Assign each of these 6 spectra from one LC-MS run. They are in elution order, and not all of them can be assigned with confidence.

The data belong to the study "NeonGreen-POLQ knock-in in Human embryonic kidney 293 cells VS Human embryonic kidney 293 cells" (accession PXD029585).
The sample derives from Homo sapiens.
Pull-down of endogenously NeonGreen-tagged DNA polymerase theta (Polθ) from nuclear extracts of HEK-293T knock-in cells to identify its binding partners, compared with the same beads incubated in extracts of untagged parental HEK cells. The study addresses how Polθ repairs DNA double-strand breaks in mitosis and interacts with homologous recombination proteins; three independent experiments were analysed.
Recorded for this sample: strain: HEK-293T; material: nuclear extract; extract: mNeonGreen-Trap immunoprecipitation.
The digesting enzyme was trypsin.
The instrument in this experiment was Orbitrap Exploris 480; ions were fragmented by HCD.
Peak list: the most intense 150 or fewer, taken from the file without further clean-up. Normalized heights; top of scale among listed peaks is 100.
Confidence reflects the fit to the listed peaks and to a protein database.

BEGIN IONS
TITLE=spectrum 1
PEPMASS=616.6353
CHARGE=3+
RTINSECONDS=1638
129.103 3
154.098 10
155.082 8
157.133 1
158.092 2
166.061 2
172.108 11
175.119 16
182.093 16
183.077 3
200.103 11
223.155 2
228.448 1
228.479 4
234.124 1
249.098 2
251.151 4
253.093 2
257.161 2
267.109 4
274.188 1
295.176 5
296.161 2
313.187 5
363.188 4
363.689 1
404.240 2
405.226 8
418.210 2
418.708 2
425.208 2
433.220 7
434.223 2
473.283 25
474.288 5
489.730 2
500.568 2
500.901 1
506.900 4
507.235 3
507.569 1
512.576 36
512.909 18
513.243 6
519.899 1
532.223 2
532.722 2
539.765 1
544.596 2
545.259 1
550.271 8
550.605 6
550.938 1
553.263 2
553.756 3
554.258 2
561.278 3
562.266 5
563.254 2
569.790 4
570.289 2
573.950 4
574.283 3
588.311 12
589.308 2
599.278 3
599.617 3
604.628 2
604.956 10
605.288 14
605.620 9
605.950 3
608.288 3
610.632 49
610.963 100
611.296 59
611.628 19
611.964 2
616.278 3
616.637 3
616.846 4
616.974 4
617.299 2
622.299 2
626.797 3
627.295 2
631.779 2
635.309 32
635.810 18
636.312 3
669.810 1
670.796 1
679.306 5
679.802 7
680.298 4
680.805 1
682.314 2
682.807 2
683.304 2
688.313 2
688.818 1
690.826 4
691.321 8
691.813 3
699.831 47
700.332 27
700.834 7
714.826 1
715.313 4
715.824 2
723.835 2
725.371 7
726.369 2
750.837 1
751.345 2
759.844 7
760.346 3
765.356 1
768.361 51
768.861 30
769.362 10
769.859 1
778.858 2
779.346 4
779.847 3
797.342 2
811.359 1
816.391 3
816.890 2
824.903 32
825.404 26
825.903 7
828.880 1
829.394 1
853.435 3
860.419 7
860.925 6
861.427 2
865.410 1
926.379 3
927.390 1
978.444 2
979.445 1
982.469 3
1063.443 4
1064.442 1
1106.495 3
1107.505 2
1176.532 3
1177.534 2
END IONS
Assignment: QALHEMREQHDAQVR, probability 99%
Identified fragments:
158.092	y1-NH3
172.108	a2
175.119	y1
182.093	b2-H2O
183.077	b2-NH3
200.103	b2
223.155	internal-LH-CO
249.098	internal-HE-H2O
251.151	internal-LH
253.093	internal-HD
257.161	y2-NH3
267.109	internal-HE
274.188	y2
295.176	b3-H2O
296.161	b3-NH3
313.187	b3
363.188	y6++
363.689	y6++ 13C
418.210	y7-H2O++
418.708	y7-NH3++
425.208	b7-NH3++
433.220	b4-NH3
434.223	b4-NH3 13C
473.283	y4
474.288	y4 13C
489.730	b8-NH3++
512.576	y12+++
512.909	y12+++ 13C
513.243	y12+++ 13C2
550.271	y13+++
550.605	y13+++ 13C
550.938	y13+++ 13C2
553.263	b9-H2O++
553.756	b9-NH3++
554.258	b9-NH3++ 13C
561.278	b5-H2O
562.266	b9++
569.790	y9++
570.289	y9++ 13C
573.950	y14+++
574.283	y14+++ 13C
588.311	y5
610.632	prec-H2O+++
610.963	prec-NH3+++
611.296	prec-NH3+++ 13C
611.628	prec-NH3+++ 13C2
611.964	prec-NH3+++ 13C3
616.637	prec+++
616.974	prec+++ 13C
626.797	y10-NH3++
627.295	y10-NH3++ 13C
635.309	y10++
635.810	y10++ 13C
636.312	y10++ 13C2
679.306	b11-H2O++
679.802	b11-NH3++
680.298	b11-NH3++ 13C
680.805	b11-NH3++ 13C2
688.313	b11++
688.818	b11++ 13C
690.826	y11-H2O++
691.321	y11-NH3++
699.831	y11++
700.332	y11++ 13C
700.834	y11++ 13C2
714.826	b12-H2O++
715.313	b12-NH3++
723.835	b12++
725.371	y6
726.369	y6 13C
759.844	y12-NH3++
760.346	y12-NH3++ 13C
768.361	y12++
768.861	y12++ 13C
769.362	y12++ 13C2
769.859	y12++ 13C3
778.858	b13-H2O++
779.346	b13-NH3++
779.847	b13-NH3++ 13C
816.391	y13-NH3++
816.890	y13-NH3++ 13C
824.903	y13++
825.404	y13++ 13C
825.903	y13++ 13C2
828.880	b14-NH3++
853.435	y7
860.419	y14++
860.925	y14++ 13C
861.427	y14++ 13C2
978.444	b8-NH3
979.445	b8-NH3 13C
982.469	y8
1106.495	b9-NH3
1107.505	b9-NH3 13C

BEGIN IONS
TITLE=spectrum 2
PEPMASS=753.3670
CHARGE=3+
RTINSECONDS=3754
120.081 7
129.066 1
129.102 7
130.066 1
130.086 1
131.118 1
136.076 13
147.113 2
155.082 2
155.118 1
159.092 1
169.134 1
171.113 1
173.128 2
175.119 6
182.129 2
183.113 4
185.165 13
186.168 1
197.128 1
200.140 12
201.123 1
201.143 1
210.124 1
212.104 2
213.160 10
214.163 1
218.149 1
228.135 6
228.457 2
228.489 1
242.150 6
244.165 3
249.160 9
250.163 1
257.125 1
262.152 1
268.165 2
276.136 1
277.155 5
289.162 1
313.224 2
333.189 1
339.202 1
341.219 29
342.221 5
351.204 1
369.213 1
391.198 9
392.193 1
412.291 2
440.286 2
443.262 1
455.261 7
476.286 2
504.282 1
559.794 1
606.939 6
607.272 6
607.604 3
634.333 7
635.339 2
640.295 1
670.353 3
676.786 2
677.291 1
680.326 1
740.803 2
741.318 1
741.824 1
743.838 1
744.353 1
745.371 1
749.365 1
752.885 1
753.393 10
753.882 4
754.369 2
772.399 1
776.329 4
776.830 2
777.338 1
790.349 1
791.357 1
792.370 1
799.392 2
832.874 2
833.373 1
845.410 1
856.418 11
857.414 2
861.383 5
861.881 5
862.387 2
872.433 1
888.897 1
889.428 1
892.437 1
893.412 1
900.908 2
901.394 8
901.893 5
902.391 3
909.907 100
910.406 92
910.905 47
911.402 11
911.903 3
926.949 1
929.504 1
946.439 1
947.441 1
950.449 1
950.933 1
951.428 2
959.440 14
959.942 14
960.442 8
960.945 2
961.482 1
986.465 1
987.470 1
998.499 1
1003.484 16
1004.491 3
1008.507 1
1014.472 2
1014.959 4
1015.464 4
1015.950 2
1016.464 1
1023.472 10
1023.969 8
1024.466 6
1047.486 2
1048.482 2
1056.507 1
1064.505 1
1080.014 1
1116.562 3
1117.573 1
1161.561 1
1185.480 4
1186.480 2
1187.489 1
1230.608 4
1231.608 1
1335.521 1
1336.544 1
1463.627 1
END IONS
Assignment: VLQVPGLAQGGCCRED(-18.01)AM(+15.99)VASR, probability 20%; alternatively VLQVPGLAQGGCCRE(-18.01)DAM(+15.99)VASR, probability 15%
Identified fragments (first sequence):
155.082	internal-PG
169.134	internal-VP-CO
171.113	internal-GL
175.119	y1
185.165	a2
186.168	a2 13C
197.128	internal-VP
200.140	internal-QV-CO
201.143	internal-QV-CO 13C
213.160	b2
214.163	b2 13C
228.135	internal-QV
242.150	internal-LQ
257.125	internal-AQG
262.152	y2
268.165	internal-PGL
313.224	a3
333.189	y3
339.202	internal-PGLA
341.219	b3
342.221	b3 13C
412.291	a4
440.286	b4
676.786	y13++
677.291	y13++ 13C
740.803	y14++
776.329	y15++
776.830	y15++ 13C
777.338	y15++ 13C2
832.874	y16++
833.373	y16++ 13C
861.383	y17++
861.881	y17++ 13C
862.387	y17++ 13C2
900.908	y18-H2O++
901.394	y18-NH3++
901.893	y18-NH3++ 13C
902.391	y18-NH3++ 13C2
909.907	y18++
910.406	y18++ 13C
910.905	y18++ 13C2
911.402	y18++ 13C3
950.933	y19-NH3++
951.428	y19-NH3++ 13C
959.440	y19++
959.942	y19++ 13C
960.442	y19++ 13C2
960.945	y19++ 13C3
1014.472	y9-H2O
1014.959	y20-NH3++
1015.464	y20-NH3++ 13C
1023.472	y20++
1023.969	y20++ 13C
1024.466	y20++ 13C2
1080.014	y21++
1335.521	y13-NH3

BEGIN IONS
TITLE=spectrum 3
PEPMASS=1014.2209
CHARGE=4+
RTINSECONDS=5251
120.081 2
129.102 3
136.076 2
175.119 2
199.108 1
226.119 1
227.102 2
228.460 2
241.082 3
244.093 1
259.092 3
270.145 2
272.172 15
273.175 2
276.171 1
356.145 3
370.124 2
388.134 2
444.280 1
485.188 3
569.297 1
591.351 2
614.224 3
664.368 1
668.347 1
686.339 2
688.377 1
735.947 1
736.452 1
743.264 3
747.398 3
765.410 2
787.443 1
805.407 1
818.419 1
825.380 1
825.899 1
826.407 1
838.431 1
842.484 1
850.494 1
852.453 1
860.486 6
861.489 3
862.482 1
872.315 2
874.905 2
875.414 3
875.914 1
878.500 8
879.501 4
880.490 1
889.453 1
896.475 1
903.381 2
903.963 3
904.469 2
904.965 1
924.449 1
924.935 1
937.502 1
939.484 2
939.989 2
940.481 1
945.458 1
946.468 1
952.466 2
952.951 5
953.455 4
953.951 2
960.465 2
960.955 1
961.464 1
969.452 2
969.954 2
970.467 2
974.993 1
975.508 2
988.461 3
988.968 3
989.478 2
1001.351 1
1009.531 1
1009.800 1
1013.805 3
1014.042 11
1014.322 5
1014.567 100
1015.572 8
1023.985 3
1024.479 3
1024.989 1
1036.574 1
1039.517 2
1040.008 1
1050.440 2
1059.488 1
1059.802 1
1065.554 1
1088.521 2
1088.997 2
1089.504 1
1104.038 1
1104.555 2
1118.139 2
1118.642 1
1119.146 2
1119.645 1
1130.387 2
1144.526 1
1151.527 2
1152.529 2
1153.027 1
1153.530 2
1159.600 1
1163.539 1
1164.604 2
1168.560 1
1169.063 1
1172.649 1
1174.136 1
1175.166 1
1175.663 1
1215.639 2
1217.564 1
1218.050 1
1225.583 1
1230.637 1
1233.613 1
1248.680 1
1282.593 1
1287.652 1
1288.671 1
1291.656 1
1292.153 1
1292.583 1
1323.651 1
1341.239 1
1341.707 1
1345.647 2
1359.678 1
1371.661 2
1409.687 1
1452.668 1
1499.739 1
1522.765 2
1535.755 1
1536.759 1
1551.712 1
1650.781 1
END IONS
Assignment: STVFKTTIPEEEEEEEEAAGVVVEEELFHQQGT(+79.97)PR, probability 95%
Identified fragments:
120.081	Imm-F
175.119	y1
199.108	internal-PE-CO
227.102	internal-PE
241.082	internal-EE-H2O
259.092	internal-EE
270.145	b3-H2O
272.172	y2
273.175	y2 13C
276.171	internal-FK
356.145	internal-PEE
370.124	internal-EEE-H2O
388.134	internal-EEE
444.280	internal-KTTI
485.188	internal-PEEE
664.368	b6
668.347	y6-H3PO4
747.398	b7-H2O
765.410	b7
805.407	y7-H3PO4
825.380	y13++
860.486	b8-H2O
861.489	b8-H2O 13C
874.905	y14++
875.414	b15++
875.914	b15++ 13C
878.500	b8
879.501	b8 13C
903.381	y7
903.963	y16-H3PO4++
904.469	y16-H3PO4++ 13C
904.965	y16-H3PO4++ 13C2
924.449	y15++
939.484	y17-H3PO4++
939.989	y17-H3PO4++ 13C
952.466	y8-H3PO4
952.951	y16++
953.455	y16++ 13C
953.951	y16++ 13C2
974.993	y18-H3PO4++
988.461	y17++
988.968	y17++ 13C
989.478	y17++ 13C2
1023.985	y18++
1024.479	y18++ 13C
1024.989	y18++ 13C2
1039.517	y19-H3PO4++
1050.440	y8
1065.554	y9-H3PO4
1088.521	y19++
1104.038	y20-H3PO4++
1144.526	b21-H2O++
1153.530	b21++
1163.539	y9
1168.560	y21-H3PO4++
1169.063	y21-H3PO4++ 13C
1215.639	b11-H2O
1217.564	y21++
1233.613	b11
1292.583	y10
1323.651	y11-H3PO4
1345.647	b12-NH3
1452.668	y12-H3PO4

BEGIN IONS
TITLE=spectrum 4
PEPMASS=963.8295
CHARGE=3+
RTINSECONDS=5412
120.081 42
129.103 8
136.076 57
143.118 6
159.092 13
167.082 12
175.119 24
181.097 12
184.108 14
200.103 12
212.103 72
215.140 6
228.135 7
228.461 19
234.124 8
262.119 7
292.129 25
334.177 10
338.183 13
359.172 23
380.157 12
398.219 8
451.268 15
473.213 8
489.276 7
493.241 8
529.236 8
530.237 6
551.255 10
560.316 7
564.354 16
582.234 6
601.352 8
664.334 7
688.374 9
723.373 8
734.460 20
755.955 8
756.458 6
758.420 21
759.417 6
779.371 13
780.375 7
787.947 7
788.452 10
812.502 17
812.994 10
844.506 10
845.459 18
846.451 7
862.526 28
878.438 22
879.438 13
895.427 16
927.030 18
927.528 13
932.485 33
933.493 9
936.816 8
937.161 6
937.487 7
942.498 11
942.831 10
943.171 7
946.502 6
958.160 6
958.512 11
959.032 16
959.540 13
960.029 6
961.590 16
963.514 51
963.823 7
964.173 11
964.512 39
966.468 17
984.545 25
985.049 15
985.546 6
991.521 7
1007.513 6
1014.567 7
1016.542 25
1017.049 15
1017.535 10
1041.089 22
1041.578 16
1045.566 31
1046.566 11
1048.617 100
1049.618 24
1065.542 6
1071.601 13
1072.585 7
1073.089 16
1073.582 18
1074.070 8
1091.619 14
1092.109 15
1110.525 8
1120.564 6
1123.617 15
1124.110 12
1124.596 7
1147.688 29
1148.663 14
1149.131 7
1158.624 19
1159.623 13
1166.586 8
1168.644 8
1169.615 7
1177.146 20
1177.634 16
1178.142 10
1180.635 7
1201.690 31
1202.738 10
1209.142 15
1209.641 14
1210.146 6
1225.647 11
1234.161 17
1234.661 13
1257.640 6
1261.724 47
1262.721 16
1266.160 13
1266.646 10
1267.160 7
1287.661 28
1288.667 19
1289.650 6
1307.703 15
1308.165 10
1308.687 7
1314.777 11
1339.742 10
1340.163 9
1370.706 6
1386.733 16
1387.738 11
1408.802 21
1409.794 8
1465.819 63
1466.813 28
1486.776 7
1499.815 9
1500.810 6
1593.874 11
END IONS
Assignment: FLHYFEGIHLDIPKETVNTLAADFP selected as M+2, probability 40%
Identified fragments:
120.081	Imm-F
136.076	Imm-Y
398.219	b3
758.420	y14++
932.485	y17-NH3++
1007.513	b8
1257.640	b10
1287.661	y12-H2O
1288.667	y12-H2O 13C
1370.706	y24++
1386.733	b24++

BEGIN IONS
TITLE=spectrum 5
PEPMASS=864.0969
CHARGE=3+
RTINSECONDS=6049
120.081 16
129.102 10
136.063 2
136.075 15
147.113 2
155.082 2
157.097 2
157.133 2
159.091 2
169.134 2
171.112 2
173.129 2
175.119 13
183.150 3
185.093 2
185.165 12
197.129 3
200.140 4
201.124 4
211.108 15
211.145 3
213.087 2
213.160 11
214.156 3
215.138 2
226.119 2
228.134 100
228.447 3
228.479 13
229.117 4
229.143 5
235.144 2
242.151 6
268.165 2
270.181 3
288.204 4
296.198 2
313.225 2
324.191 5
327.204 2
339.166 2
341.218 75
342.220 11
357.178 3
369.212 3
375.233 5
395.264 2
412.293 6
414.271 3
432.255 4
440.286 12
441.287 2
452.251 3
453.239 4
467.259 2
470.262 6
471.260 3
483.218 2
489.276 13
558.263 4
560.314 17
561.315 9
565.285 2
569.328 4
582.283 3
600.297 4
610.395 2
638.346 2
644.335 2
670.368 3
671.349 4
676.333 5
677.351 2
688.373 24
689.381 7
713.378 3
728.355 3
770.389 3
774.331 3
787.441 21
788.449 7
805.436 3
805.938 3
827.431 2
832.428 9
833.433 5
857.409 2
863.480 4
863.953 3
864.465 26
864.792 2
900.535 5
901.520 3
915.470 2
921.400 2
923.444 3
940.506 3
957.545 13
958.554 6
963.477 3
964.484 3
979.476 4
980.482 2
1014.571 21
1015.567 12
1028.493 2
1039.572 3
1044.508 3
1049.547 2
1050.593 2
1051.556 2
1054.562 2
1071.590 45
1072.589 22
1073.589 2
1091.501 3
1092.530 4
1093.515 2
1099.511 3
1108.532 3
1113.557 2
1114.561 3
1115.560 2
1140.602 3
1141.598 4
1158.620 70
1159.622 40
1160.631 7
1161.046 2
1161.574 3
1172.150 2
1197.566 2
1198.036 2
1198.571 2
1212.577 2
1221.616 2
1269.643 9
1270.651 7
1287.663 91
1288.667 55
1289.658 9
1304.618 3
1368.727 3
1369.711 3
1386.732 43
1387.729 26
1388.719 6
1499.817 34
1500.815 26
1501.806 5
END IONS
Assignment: GVIPMNAKDLEEALEM(+15.99)GVDWSLR selected as M+1, probability 35%; alternatively GVIPM(+15.99)NAKDLEEALEMGVDWSLR selected as M+1, probability 15%
Identified fragments (first sequence):
129.102	a2
157.097	b2
159.091	Imm-W
175.119	y1
270.181	b3
288.204	y2
375.233	y3
676.333	y5
832.428	y7
833.433	y7 13C
915.470	y8-CH4SO
979.476	y8
980.482	y8 13C
1039.572	b10
1044.508	y9-CH4SO
1091.501	y9-NH3
1099.511	b20-NH3++

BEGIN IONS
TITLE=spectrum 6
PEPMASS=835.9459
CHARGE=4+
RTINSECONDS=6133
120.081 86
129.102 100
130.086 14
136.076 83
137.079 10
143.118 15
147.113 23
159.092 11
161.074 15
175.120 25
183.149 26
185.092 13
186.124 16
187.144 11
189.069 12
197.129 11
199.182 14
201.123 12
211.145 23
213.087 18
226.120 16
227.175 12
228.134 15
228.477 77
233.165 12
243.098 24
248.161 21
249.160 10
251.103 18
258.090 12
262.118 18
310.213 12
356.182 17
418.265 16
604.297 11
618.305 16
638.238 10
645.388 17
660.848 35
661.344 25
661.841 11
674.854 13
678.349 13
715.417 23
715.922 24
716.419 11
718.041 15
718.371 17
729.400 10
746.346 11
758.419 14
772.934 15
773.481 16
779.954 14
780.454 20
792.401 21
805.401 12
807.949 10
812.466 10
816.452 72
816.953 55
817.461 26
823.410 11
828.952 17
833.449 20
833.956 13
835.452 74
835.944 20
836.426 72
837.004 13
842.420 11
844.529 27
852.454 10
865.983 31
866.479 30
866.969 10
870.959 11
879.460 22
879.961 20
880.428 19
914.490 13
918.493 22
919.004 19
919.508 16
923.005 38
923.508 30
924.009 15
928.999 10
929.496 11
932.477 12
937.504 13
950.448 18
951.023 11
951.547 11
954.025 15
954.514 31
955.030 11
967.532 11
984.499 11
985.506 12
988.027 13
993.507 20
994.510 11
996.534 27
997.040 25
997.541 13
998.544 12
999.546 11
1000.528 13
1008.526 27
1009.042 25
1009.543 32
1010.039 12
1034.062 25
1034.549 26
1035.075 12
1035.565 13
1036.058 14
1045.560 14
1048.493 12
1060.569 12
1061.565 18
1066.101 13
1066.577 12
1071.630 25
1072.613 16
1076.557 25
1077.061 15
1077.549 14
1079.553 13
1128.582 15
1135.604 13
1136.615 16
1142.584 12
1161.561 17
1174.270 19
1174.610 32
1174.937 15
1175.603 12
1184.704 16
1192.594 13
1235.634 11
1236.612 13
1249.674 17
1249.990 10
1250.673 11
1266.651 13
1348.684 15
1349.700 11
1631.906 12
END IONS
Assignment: VM(+15.99)QEEIFGPILPIVPVKNVDEAINFINER selected as M+1, probability 45%
Identified fragments:
120.081	Imm-F
175.120	y1
678.349	y5
746.346	b6
792.401	y6
816.452	y22+++
870.959	y15-NH3++
879.460	y15++
879.961	y15++ 13C
928.999	y16++
929.496	y16++ 13C
950.448	b8
954.025	b17++
1034.062	y18++